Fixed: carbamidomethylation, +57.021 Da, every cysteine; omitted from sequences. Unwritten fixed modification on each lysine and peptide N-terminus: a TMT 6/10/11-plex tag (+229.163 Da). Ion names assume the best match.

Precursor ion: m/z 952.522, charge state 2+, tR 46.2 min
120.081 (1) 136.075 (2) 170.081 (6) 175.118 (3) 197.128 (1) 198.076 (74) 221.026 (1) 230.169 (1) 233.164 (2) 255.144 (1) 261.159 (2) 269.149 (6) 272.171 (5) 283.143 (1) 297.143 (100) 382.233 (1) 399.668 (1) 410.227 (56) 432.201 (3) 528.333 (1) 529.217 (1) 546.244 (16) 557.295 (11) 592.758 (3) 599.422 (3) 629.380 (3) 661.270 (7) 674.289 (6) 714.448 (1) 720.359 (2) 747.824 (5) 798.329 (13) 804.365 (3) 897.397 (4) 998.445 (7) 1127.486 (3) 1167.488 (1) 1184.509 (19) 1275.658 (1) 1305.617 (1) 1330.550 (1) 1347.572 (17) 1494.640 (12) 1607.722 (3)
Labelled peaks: 175.118: y1 +R | 599.422: y5 | 714.448: y6 +D | 1275.658: y11 | 528.333: b4 | 629.380: b5 +T | 1305.617: b11 | 136.075: Y immonium | 230.169: cleaved tag
Putative IDs:
1) AGGLTPYADDDILVVR (confidence 0.80)
2) something else (confidence 0.20)

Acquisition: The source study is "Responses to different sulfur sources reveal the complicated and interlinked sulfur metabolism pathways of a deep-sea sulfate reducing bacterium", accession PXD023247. The sample was sourced from Oceanidesulfovibrio marinus. Sample conditions: run type: fraction series; strain: CS1; material: cells. The enzyme used for digestion was trypsin. MS/MS on Q Exactive Plus, fragmentation by HCD.